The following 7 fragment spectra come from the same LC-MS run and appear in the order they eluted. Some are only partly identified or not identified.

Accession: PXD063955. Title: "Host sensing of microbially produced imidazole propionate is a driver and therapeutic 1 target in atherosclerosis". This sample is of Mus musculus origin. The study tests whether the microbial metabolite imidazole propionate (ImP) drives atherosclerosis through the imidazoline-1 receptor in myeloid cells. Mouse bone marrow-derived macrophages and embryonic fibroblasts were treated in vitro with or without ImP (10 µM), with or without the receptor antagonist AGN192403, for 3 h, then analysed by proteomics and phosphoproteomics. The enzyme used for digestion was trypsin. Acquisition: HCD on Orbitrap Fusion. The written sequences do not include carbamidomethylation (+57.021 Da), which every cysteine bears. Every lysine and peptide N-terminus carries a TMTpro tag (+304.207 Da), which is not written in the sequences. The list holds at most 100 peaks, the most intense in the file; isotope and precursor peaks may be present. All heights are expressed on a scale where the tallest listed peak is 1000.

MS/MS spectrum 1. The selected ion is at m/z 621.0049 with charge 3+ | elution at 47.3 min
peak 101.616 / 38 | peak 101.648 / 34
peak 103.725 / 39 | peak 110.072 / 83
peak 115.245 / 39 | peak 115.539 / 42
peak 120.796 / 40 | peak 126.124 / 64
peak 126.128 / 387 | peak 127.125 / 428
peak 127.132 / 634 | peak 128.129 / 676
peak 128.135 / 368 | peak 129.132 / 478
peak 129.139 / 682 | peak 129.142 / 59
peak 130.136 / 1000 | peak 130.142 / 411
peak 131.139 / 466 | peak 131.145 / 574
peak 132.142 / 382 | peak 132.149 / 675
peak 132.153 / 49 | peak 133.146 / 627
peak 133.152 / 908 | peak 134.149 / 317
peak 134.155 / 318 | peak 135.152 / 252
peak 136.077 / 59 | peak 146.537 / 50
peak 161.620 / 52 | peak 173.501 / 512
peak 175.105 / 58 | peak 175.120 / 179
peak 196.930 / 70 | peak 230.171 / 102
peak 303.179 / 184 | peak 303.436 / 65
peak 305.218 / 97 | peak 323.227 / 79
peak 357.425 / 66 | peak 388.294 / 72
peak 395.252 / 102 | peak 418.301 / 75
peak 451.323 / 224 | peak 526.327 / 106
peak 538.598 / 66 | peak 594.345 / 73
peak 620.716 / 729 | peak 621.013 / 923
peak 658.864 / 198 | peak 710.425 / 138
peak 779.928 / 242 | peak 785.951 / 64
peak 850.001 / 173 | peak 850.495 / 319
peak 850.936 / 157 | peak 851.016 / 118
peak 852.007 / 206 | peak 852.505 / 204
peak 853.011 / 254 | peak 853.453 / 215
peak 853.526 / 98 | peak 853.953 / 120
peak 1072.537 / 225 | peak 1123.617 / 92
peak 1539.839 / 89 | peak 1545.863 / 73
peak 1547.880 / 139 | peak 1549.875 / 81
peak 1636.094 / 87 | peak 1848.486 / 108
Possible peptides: {"LSQRPTAEELEQR": "65%", "none of these": "35%"}
Assigned peaks: 175.120 [y_1], 303.179 [y_2], 1072.537 [y_9], 418.301 [b_1], 395.252 [b_4^2], 594.345 [b_8^2], 658.864 [b_9^2], 779.928 [b_11^2], 621.013 [parent^3], 305.218 [tag ion], 126.124 [tag reporter], 126.128 [tag reporter], 127.125 [tag reporter], 127.132 [tag reporter], 128.129 [tag reporter], 128.135 [tag reporter], 129.132 [tag reporter], 129.139 [tag reporter], 129.142 [tag reporter], 130.136 [tag reporter], 130.142 [tag reporter], 131.139 [tag reporter], 131.145 [tag reporter], 132.142 [tag reporter], 132.149 [tag reporter], 132.153 [tag reporter], 133.146 [tag reporter], 133.152 [tag reporter], 134.149 [tag reporter], 134.155 [tag reporter], 135.152 [tag reporter]

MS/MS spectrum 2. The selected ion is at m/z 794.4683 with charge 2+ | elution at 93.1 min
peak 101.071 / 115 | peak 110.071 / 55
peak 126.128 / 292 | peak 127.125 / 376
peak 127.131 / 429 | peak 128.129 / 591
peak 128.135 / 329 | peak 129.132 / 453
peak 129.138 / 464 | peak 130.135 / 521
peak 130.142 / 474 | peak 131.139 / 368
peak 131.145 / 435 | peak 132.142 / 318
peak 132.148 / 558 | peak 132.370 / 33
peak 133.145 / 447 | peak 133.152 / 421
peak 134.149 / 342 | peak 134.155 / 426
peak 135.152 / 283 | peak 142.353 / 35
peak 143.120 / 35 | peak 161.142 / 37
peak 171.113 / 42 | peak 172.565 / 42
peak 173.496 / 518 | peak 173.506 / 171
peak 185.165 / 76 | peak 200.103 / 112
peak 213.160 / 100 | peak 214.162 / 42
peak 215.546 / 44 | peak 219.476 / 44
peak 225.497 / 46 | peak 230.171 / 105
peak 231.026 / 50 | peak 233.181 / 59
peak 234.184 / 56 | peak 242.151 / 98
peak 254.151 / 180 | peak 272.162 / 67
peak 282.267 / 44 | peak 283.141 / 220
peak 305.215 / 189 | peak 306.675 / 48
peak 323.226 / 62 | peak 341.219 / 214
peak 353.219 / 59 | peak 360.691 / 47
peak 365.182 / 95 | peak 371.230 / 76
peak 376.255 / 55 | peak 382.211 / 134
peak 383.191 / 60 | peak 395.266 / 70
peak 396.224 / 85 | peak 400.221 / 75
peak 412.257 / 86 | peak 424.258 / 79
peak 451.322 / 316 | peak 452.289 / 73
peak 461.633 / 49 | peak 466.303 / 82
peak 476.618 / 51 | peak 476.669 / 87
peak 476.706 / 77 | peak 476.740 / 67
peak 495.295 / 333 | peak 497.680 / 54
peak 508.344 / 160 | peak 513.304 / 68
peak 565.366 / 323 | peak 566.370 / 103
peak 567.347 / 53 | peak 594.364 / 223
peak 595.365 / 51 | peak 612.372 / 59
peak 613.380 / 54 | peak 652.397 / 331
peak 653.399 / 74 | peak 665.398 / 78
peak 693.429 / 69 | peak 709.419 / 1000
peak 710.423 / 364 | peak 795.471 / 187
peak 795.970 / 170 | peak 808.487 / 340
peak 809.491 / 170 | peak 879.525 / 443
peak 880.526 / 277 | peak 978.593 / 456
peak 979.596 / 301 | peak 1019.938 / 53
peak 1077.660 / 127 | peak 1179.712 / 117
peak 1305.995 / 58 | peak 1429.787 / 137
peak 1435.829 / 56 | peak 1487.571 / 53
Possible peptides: {"FSLVQGSNK": "30%", "none of these": "70%"}
Assigned peaks: 451.322 [y_1], 565.366 [y_2], 709.419 [y_4], 452.289 [b_1], 652.397 [b_3], 879.525 [b_5], 341.219 [int. LVQ], 101.071 [imm Q], 305.215 [tag ion], 126.128 [tag reporter], 127.125 [tag reporter], 127.131 [tag reporter], 128.129 [tag reporter], 128.135 [tag reporter], 129.132 [tag reporter], 129.138 [tag reporter], 130.135 [tag reporter], 130.142 [tag reporter], 131.139 [tag reporter], 131.145 [tag reporter], 132.142 [tag reporter], 132.148 [tag reporter], 133.145 [tag reporter], 133.152 [tag reporter], 134.149 [tag reporter], 134.155 [tag reporter], 135.152 [tag reporter], 566.370 [y_2 M+1], 653.399 [b_3 M+1], 710.423 [y_4 M+1], 880.526 [b_5 M+1]

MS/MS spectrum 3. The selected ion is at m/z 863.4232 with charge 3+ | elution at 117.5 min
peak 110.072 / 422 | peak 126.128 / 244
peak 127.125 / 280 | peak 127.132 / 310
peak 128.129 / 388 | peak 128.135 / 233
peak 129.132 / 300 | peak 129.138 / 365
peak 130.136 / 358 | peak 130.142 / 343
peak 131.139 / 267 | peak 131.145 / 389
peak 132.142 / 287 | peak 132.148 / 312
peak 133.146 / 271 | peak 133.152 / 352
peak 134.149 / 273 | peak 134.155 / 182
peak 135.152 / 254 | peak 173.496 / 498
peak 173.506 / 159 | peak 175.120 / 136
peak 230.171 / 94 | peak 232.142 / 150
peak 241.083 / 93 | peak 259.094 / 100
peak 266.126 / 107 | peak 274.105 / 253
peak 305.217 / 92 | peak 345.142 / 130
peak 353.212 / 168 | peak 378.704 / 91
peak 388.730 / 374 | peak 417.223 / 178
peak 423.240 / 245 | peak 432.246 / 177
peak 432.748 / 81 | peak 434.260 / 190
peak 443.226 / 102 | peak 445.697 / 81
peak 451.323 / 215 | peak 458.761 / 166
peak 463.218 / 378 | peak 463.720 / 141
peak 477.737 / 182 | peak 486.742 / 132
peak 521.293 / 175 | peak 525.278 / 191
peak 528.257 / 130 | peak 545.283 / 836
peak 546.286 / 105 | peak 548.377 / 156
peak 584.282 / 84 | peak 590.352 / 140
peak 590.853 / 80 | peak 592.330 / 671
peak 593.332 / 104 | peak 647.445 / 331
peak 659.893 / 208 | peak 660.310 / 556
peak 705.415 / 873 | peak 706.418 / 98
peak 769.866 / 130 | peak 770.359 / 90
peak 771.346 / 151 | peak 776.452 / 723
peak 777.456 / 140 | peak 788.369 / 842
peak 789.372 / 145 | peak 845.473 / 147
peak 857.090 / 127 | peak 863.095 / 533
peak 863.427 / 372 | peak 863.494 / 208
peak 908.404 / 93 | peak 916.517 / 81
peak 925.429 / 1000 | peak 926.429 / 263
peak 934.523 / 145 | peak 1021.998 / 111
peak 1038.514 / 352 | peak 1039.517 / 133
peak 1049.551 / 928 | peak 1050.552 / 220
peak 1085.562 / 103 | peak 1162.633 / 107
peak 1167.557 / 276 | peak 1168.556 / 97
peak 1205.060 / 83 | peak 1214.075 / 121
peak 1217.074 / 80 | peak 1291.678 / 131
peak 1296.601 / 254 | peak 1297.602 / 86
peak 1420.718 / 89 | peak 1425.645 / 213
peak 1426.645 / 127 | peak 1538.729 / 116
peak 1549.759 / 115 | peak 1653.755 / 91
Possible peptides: {"ESALASADLEEELHQDQGQGR via the M+1 peak": "90%"}
Monoisotopic mass: 2586.2482 Da; Stretches of unproven order: S6-A7, G18-Q19
Assigned peaks: 175.120 [y_1], 232.142 [y_2], 417.223 [y_4], 545.283 [y_5], 660.310 [y_6], 788.369 [y_7], 925.429 [y_8], 463.218 [y_8^2], 1038.514 [y_9], 1167.557 [y_10], 584.282 [y_10^2], 1296.601 [y_11], 1425.645 [y_12], 1538.729 [y_13], 769.866 [y_13^2], 1653.755 [y_14], 434.260 [b_1], 521.293 [b_2], 592.330 [b_3], 705.415 [b_4], 776.452 [b_5], 934.523 [b_7], 1049.551 [b_8], 1162.633 [b_9], 1291.678 [b_10], 1420.718 [b_11], 1549.759 [b_12], 1021.998 [b_16^2], 528.257 [y_5-NH3], 771.346 [y_7-NH3], 908.404 [y_8-NH3], 845.473 [b_6-H2O], 916.517 [b_7-H2O], 857.090 [parent-H2O^3], 863.095 [parent^3], 241.083 [int. EE-H2O], 259.094 [int. EE], 266.126 [int. HQ], 274.105 [int. SAD], 345.142 [int. ASAD], 110.072 [imm H], 305.217 [tag ion], 126.128 [tag reporter], 127.125 [tag reporter], 127.132 [tag reporter], 128.129 [tag reporter], 128.135 [tag reporter], 129.132 [tag reporter], 129.138 [tag reporter], 130.136 [tag reporter], 130.142 [tag reporter], 131.139 [tag reporter], 131.145 [tag reporter], 132.142 [tag reporter], 132.148 [tag reporter], 133.146 [tag reporter], 133.152 [tag reporter], 134.149 [tag reporter], 134.155 [tag reporter], 135.152 [tag reporter], 463.720 [y_8^2 M+1], 546.286 [y_5 M+1], 593.332 [b_3 M+1], 706.418 [b_4 M+1], 777.456 [b_5 M+1], 789.372 [y_7 M+1], 863.427 [parent^3 M+1], 926.429 [y_8 M+1], 1039.517 [y_9 M+1], 1050.552 [b_8 M+1], 1168.556 [y_10 M+1], 1297.602 [y_11 M+1], 1426.645 [y_12 M+1]

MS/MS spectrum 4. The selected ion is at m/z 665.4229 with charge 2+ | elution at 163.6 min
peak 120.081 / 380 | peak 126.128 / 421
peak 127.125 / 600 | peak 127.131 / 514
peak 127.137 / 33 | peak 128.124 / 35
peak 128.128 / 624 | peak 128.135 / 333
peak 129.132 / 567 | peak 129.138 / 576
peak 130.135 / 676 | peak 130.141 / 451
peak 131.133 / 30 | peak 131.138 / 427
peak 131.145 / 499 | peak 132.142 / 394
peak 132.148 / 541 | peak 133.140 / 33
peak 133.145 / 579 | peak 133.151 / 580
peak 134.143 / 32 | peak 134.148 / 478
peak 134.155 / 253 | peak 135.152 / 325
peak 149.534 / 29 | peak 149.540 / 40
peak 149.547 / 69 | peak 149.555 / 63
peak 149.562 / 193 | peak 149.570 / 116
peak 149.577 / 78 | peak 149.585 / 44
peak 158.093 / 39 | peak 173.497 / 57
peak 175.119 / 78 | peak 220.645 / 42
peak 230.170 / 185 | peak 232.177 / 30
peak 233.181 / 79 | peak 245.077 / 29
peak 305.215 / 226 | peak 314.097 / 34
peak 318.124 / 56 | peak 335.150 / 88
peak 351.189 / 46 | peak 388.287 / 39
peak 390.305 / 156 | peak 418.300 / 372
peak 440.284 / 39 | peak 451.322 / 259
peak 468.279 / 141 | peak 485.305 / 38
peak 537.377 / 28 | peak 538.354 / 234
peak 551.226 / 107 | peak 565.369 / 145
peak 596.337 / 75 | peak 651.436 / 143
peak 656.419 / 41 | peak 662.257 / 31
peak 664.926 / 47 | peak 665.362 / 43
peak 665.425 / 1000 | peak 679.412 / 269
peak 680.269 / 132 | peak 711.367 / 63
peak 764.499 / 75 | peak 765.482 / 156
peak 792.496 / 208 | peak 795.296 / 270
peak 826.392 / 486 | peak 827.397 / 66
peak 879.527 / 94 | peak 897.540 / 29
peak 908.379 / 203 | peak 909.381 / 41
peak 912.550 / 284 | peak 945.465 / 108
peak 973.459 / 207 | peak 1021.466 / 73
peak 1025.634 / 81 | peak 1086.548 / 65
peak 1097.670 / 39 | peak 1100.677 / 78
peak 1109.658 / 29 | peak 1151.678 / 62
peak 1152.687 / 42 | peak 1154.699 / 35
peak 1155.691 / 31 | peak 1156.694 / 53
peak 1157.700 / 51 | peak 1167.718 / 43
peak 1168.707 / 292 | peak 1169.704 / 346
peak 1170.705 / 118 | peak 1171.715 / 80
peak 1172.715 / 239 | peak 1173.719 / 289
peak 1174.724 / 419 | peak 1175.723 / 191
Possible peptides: no peptide assigned

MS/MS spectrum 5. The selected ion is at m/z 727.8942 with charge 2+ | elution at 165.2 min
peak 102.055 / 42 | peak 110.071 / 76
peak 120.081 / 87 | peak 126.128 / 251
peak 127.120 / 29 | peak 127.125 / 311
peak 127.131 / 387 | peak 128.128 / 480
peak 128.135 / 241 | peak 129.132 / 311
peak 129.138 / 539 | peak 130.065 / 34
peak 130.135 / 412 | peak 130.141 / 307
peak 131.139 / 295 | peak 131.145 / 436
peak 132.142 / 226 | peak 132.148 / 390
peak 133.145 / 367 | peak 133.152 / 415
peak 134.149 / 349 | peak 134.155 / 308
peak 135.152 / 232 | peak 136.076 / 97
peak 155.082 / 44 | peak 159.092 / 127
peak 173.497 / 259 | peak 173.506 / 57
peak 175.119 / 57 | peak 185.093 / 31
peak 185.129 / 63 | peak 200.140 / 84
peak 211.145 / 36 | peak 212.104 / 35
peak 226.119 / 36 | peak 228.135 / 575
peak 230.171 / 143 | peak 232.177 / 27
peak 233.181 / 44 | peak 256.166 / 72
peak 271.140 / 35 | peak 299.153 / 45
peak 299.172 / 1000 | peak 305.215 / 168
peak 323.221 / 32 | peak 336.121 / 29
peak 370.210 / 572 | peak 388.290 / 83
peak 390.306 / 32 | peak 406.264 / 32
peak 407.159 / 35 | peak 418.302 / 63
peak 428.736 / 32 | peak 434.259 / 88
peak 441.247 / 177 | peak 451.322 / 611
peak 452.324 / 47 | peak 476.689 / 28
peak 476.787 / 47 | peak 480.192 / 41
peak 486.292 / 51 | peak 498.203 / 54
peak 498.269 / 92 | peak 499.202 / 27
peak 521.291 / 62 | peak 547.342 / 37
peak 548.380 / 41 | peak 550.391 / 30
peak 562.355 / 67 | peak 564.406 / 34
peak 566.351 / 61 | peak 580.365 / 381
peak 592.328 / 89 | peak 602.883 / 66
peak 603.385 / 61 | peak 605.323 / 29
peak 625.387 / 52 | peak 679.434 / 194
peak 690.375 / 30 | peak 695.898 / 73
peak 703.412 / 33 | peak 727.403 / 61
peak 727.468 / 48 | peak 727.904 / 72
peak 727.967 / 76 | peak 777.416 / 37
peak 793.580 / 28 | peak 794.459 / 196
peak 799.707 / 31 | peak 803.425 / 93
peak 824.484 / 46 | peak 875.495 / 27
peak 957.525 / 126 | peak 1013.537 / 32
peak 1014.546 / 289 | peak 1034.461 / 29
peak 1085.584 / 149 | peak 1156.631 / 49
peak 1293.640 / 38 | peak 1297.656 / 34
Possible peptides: no peptide assigned

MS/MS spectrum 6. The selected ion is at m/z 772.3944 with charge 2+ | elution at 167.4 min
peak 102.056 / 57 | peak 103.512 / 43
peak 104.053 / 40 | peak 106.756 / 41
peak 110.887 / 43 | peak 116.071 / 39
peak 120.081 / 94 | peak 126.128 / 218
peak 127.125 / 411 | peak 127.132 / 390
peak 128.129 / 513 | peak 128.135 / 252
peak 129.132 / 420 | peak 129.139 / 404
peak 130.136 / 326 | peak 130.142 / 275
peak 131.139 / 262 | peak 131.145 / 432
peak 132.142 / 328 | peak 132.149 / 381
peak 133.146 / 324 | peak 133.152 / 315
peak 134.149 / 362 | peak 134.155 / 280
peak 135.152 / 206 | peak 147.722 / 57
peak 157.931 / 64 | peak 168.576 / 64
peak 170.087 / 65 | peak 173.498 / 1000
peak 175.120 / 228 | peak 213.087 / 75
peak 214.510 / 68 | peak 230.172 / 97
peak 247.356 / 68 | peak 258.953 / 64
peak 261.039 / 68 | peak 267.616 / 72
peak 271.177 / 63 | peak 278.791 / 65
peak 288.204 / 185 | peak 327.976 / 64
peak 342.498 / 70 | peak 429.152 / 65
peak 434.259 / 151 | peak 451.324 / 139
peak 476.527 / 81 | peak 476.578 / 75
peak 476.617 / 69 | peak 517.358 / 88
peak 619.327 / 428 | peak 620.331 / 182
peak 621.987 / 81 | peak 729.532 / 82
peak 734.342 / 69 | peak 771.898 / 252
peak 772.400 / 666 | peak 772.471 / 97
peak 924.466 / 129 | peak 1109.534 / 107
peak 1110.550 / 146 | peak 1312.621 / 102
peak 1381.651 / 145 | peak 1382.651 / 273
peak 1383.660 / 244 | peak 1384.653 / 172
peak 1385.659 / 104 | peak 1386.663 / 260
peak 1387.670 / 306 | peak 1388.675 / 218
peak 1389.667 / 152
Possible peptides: no reliable match

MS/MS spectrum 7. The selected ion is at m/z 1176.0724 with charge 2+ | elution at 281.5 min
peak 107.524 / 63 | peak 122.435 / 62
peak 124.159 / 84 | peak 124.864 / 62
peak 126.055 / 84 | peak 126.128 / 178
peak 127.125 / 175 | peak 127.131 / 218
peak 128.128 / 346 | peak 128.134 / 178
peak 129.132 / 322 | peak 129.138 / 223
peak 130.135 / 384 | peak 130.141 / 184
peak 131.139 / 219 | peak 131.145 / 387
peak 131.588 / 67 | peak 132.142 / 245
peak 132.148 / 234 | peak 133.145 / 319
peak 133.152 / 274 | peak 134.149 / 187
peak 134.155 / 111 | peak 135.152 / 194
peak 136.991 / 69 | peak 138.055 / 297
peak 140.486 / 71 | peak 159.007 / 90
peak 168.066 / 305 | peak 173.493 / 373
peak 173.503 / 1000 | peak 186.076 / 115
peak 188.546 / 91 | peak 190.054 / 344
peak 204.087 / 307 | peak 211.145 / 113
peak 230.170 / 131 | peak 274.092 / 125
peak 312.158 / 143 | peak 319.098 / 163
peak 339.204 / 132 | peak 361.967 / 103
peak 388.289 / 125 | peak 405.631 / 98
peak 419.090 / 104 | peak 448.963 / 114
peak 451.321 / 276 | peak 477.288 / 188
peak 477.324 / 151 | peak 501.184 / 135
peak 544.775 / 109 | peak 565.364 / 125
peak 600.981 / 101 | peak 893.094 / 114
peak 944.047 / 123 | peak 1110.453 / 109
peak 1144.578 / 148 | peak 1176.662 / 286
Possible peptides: not identified